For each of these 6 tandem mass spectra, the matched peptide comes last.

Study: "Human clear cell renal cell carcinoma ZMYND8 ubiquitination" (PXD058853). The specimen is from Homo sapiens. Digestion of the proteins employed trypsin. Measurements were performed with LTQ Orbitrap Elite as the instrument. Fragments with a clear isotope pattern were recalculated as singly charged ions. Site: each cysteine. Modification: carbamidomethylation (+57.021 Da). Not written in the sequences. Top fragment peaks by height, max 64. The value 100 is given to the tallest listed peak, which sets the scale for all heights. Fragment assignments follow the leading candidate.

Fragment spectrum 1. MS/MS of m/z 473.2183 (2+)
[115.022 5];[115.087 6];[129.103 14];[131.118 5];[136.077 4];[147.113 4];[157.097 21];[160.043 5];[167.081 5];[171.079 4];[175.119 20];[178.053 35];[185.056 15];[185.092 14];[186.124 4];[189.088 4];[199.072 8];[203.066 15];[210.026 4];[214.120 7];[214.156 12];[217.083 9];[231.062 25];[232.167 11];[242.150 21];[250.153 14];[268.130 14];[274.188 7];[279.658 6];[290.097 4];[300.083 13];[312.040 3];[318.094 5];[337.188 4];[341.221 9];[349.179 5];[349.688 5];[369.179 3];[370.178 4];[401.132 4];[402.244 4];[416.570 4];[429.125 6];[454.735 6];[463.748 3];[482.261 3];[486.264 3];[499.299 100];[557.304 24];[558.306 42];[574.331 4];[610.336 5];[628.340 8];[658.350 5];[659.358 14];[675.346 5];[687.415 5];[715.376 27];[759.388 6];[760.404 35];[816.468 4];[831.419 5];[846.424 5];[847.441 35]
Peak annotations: y1 +R (175.119), y3 +VQ (402.244), y4 +P (499.299), y4++ (250.153), y5 +E (628.340), y6 +S (715.376), b2 +DD (231.062), b3 +S (318.094), y5-H2O (610.336), b3-H2O (300.083), b4-H2O (429.125), a2 (203.066), a3 (290.097)
Rank 1: DDSEPVQR (near certain)
Modifications: none | Error: +2.2 ppm | Share of listed intensity explained: 34% | Species: Homo sapiens | Order not fixed by the main ion series: V6-Q7

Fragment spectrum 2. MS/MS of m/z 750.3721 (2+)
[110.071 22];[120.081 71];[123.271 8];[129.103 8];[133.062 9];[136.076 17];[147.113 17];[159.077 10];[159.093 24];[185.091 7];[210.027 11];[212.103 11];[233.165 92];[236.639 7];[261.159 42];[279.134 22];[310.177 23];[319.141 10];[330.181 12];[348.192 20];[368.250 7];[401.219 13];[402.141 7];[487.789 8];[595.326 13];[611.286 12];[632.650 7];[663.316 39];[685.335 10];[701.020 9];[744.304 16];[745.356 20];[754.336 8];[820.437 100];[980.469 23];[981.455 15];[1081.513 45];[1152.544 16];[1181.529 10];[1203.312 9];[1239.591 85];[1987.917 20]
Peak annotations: y1 +K (147.113), y2 +Y (310.177), y4 +WV (595.326), y6 +PQ (820.437), y7 +C (980.469), y8 +T (1081.513), y9 +A (1152.544), y10 +S (1239.591), b2 +LF (261.159), b3 +S (348.192), y1-H2O (129.103), y10-H2O++ (611.286), b3-H2O (330.181), b4-H2O (401.219), a2 (233.165), int(SA) (159.077), Imm-F (120.081), Imm-Y (136.076), Imm-W (159.093)
Rank 1: LFSATCPQWVYK (near certain)
Modifications: only the fixed ones | Error: +1.2 ppm | Share of listed intensity explained: 69% | Species: Homo sapiens | Order not fixed by the main ion series: L1-F2, P7-Q8, W9-V10

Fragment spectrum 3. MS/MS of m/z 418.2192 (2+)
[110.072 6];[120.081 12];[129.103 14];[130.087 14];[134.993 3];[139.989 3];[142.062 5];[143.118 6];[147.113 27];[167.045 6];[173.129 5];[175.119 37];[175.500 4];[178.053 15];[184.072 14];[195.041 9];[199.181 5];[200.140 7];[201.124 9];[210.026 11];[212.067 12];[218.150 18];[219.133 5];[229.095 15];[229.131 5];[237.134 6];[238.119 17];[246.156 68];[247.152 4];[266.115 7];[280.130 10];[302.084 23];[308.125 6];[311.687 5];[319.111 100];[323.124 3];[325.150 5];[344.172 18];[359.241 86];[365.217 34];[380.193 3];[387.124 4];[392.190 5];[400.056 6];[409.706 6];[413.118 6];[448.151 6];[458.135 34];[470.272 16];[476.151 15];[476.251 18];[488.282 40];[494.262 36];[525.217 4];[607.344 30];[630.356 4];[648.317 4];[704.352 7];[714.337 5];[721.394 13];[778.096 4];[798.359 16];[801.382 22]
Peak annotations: y1 +K (147.113), y2 +A (218.150), y3 +F (365.217), y4 +E (494.262), y5 +L (607.344), y6 +N (721.394), b2 +NN (229.095), y1-H2O (129.103), y1-NH3 (130.087), y2-H2O (200.140), y2-NH3 (201.124), y4-H2O (476.251), y6-NH3 (704.352), b2-NH3 (212.067), b3-NH3 (325.150), precursor-NH3++ (409.706), Imm-F (120.081)
Rank 1: NNLEFAK (near certain)
Modifications: none | Error: +0.3 ppm | Share of listed intensity explained: 29% | Species: Homo sapiens | Order not fixed by the main ion series: none

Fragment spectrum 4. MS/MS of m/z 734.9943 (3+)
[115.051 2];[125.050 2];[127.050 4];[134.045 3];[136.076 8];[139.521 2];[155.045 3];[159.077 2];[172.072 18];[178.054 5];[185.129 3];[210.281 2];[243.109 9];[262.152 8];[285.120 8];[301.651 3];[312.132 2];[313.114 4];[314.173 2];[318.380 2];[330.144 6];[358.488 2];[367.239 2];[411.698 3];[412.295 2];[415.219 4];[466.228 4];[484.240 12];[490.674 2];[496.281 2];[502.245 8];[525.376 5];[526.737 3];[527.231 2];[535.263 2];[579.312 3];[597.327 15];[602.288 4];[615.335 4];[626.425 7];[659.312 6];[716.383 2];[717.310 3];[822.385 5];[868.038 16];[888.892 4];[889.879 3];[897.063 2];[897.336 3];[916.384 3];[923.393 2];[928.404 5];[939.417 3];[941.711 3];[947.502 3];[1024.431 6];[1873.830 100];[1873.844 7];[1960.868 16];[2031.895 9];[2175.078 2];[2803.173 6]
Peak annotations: y2 +SR (262.152), y5 +PQD (602.288), y5++ (301.651), y6 +G (659.312), y7 +Y (822.385), y7++ (411.698), y9 +SD (1024.431), y17++ (888.892), y18 +P (1873.830), y19 +S (1960.868), y20 +A (2031.895), b2 +GN (172.072), b3 +A (243.109), b4 +S (330.144), y18-H2O++ (928.404), b2-NH3 (155.045), b4-H2O (312.132), b4-NH3 (313.114), int(AS) (159.077), int(PGAATH) (535.263), Imm-Y (136.076)
Rank 1: GNASPGAATHDSLSDYGPQDSR (very likely)
Modifications: none | Error: +1.7 ppm | Share of listed intensity explained: 57% | Species: Homo sapiens | Order not fixed by the main ion series: G1-N2, G6-L13, S14-D15, P18-D20, S21-R22

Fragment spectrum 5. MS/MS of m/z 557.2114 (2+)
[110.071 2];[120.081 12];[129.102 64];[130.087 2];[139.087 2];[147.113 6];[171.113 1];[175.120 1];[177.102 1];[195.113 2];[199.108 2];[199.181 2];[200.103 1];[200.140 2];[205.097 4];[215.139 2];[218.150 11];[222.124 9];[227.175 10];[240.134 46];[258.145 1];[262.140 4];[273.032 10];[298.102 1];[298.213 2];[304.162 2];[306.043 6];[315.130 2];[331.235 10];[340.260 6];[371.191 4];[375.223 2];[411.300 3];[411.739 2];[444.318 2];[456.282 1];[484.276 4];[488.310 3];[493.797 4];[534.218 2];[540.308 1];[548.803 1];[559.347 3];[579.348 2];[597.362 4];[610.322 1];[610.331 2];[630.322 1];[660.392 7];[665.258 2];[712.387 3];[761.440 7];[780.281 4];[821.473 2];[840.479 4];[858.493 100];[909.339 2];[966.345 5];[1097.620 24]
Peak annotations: y1 +R (175.120), y2 +E (304.162), y4 +DD (534.218), y5 +M (665.258), y6 +D (780.281), y7 +E (909.339), y8 +G (966.345), b2 +FG (205.097), a2 (177.102), Imm-F (120.081)
Rank 1: FGEDMDDER (very likely)
Modifications: none | Error: +0.2 ppm | Share of listed intensity explained: 8% | Order not fixed by the main ion series: none

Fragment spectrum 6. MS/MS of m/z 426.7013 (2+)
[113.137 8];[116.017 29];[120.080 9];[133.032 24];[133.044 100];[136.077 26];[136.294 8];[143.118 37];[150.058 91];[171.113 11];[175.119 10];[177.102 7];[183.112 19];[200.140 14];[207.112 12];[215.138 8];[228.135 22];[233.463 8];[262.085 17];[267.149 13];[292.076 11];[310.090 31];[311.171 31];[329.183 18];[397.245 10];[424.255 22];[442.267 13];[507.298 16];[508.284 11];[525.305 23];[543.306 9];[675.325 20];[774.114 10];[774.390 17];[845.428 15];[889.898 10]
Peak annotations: y1 +M (150.058), y2 +C (310.090), b2 +QV (228.135), b3 +T (329.183), b4 +L (442.267), b3-H2O (311.171), b4-H2O (424.255), b5-H2O (525.305), a2 (200.140), Imm-C(cam) (133.044)
Rank 1: QVTLTCM (near certain)
Modifications: only the fixed ones | Error: -0.1 ppm | Share of listed intensity explained: 49% | Order not fixed by the main ion series: Q1-V2